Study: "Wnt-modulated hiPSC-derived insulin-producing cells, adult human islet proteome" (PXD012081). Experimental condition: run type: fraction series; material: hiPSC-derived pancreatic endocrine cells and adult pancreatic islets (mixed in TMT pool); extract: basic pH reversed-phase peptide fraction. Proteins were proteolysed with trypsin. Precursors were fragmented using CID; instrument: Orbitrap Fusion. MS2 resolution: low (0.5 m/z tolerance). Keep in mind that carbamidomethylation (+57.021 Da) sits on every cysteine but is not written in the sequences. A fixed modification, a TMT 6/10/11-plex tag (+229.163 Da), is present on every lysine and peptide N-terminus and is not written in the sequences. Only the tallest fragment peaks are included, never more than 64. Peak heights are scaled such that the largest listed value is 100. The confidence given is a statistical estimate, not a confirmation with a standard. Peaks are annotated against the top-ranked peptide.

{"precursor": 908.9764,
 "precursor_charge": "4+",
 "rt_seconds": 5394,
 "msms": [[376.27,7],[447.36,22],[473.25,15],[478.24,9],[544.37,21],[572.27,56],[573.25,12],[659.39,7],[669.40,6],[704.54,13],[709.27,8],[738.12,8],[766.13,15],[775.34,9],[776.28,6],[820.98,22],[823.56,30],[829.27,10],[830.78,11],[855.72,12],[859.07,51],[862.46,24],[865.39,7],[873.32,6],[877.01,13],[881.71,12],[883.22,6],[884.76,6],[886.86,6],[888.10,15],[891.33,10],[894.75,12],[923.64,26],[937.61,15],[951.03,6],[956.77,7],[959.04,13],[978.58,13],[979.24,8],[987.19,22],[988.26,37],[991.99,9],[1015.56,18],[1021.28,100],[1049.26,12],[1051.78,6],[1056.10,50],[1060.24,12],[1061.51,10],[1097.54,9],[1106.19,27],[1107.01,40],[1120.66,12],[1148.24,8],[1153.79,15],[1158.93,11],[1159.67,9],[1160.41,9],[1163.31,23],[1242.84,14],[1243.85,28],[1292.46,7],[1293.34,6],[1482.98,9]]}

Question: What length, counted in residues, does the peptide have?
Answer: Its length is 29 residues.

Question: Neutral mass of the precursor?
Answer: A neutral mass of 3631.876 Da follows from (m/z − 1.00728) × 4.

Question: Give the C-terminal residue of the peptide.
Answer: That is arginine (R).

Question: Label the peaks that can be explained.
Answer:
659.39,y6
859.07,y14++
923.64,y15++ +E
1056.10,y17++ +HQ
704.54,y17+++
1107.01,y18++ +T
1163.31,y19++ +I
829.27,y20+++ +C
1292.46,y21++ +V
862.46,y21+++
937.61,y23+++ +PE
956.77,y24+++ +G
1482.98,y25++ +P
1021.28,y26+++ +P
473.25,b2 +EN
572.27,b3 +V
669.40,b4 +P
823.56,b6 +PG
894.75,b14++
959.04,b15++ +E
820.98,b18+++ +GEK
1153.79,b28+++
544.37,a3
830.78,b13++ or y13++
978.58,b16-H2O++ or y16-H2O++
1120.66,b27+++ or a9
573.25,b3 13C

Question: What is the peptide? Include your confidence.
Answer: ENVPPGPEVCITHQEGEKISANENSLAVR
Conf.: confident

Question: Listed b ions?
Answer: b2, b3, b4, b6, b14, b15, b18 and b28.

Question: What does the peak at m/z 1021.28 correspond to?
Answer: m/z 1021.28, ion y26+++, the last 26 residues (PPGPEVCITHQEGEKISANENSLAVR), charge 3+.

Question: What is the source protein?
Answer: LIM domain and actin-binding protein 1 (LIMA1, Q9UHB6), residues 307 to 335.

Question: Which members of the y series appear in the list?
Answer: y6, y14, y15, y17, y18, y19, y20, y21, y23, y24, y25 and y26.